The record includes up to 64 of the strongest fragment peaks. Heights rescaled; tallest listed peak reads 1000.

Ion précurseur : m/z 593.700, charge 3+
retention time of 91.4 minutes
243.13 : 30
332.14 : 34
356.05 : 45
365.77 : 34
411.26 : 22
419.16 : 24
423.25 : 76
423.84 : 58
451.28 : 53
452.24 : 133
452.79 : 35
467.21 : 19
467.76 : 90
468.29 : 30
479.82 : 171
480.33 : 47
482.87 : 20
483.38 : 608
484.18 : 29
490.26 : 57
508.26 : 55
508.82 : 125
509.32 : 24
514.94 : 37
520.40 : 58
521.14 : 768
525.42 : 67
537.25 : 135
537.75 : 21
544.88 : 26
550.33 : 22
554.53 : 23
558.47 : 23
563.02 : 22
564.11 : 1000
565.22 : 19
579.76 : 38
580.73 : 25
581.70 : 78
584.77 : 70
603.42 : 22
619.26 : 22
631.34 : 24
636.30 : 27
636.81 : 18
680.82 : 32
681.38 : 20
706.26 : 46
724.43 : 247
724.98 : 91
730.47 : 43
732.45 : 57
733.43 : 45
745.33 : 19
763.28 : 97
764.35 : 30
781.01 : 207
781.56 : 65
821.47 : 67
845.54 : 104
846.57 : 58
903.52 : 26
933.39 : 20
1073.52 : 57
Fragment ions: 332.14 y3, 821.47 y5, 411.26 y5(2+), 467.76 y6(2+), 525.42 y7(2+), 419.16 b1, 730.47 b4, 479.82 b6(2+), 724.43 b8(2+), 781.01 b9(2+), 490.26 a2, 603.42 a3, 845.54 b5 or b10(2+)
Best match: (tmtpro)-NVLVDIGK(tmtpro)LEA (fairly high)
Elemental formula: C68[13C]14H141N15[15N]4O23
Intensity explained: 20%
Bond coverage: 6 of 10
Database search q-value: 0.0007
Protein match: Transcription termination/antitermination protein NusA (nusA, A0A291QH72)
Organism: Streptomyces formicae
Observed mass: 1778.078 Da
Termini: one end was not made by the enzyme
Order taken from the database: V2-V4, G7-K8, E10-A11

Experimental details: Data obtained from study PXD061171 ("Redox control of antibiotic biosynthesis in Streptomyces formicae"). Sample source (organism): Streptomyces formicae. The sample: material: whole-cell biomass; medium: SFM agar; time: 5 days growth. The digestion used trypsin. Fragment spectra were generated by CID and measured on Orbitrap Eclipse. Fragment m/z values are accurate only to about 0.5.